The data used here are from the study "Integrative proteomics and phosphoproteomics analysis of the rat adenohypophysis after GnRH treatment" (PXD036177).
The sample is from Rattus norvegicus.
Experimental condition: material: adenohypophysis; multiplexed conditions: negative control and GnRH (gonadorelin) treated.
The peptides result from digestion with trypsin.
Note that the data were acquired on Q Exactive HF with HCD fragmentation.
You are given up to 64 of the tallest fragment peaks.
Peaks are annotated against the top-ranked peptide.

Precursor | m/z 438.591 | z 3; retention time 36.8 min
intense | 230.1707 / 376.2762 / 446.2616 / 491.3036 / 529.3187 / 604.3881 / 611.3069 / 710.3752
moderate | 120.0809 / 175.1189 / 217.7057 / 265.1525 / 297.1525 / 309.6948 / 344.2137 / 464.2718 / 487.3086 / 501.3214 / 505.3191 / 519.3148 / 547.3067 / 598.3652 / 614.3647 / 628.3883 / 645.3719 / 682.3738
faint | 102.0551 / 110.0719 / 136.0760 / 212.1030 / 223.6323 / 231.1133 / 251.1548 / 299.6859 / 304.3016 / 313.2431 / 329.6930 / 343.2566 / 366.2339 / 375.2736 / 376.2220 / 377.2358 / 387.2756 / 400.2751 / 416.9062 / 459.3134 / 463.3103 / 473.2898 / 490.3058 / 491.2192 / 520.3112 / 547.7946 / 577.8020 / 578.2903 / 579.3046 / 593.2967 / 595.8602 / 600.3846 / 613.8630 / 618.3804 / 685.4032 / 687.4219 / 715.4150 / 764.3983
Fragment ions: 376.2762 y1; 491.3036 y2; 604.3881 y3; 377.2358 b1; 464.2718 b2; 611.3069 b3; 710.3752 b4; 473.2898 y2-H2O; 446.2616 b2-H2O; 547.3067 b3-CH4SO; 593.2967 b3-H2O; 120.0809 imm. F; 230.1707 tag ion
Shortlist:
1. (+229.16)-FSM(+15.99)VIDK(+229.16), very high, 99%
Calculated mass: 1312.7467 Da
Bonds covered: 6 of 6
From protein: Peroxiredoxin-5, mitochondrial (Prdx5, Q9R063)
Protein's organism: Rattus norvegicus
Neutral mass: 1312.751 Da